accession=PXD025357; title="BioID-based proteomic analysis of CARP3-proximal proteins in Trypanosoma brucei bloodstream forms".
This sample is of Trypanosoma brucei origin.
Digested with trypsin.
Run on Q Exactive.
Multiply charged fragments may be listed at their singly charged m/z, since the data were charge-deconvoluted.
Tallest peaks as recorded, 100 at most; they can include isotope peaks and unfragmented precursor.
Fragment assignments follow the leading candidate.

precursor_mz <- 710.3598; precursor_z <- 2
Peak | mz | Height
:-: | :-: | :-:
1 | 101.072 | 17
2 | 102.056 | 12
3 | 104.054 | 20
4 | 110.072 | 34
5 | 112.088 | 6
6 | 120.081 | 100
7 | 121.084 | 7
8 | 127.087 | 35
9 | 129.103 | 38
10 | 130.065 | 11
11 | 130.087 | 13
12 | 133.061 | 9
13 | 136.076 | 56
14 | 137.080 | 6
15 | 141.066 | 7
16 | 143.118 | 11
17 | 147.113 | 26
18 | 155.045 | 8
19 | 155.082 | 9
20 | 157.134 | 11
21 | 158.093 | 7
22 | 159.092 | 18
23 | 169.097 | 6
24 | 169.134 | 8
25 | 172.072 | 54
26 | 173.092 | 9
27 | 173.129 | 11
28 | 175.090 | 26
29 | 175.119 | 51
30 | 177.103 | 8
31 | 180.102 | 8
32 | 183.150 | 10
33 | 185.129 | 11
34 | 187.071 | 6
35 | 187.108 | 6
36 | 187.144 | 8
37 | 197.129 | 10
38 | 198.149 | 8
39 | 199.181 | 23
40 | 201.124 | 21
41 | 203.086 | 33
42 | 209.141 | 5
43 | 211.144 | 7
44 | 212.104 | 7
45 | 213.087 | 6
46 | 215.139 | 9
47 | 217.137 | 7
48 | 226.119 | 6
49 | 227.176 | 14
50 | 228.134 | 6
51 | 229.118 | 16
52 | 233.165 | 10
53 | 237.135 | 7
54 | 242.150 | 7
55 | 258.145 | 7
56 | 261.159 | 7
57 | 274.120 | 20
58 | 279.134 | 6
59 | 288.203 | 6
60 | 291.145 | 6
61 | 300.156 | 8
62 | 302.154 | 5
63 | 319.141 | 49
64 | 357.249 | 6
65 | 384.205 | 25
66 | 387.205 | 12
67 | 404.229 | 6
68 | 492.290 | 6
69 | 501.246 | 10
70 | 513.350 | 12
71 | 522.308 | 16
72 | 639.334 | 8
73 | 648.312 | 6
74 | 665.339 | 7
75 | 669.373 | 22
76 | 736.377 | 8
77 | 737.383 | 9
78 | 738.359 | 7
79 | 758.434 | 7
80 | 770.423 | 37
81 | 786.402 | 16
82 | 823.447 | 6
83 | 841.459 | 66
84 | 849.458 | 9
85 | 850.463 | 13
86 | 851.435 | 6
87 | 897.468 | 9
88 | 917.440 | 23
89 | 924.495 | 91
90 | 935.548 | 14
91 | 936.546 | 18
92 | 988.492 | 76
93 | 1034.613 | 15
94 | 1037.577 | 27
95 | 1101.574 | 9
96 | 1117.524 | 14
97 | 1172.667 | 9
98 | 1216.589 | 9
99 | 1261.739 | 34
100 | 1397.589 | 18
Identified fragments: 104.054 [immonium M]; 112.088 [immonium R-17]; 120.081 [immonium F]; 121.084 [immonium F iso1]; 136.076 [immonium Y]; 137.080 [immonium Y iso1]; 155.045 [b2-17]; 158.093 [y1-17]; 172.072 [b2]; 175.119 [y1]; 288.203 [y2]; 291.145 [a3]; 319.141 [b3]; 522.308 [y4]; 669.373 [y5]; 770.423 [y6]; 823.447 [y7-18]; 841.459 [y7]; 924.495 [y8-64]; 988.492 [y8]; 1037.577 [y9-64]; 1101.574 [y9]
Interpretation: GNFIM[Oxidation]ATFYALR, probability 0.99
Precursor mass error: +2.4 ppm; Intensity explained: 43%; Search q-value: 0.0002; Protein: Small ribosomal subunit protein uS5 (Tb10.61.1960, Q388D3); Position in protein: 218-229; Taxon: Trypanosoma brucei; Precursor neutral mass: 1418.705 Da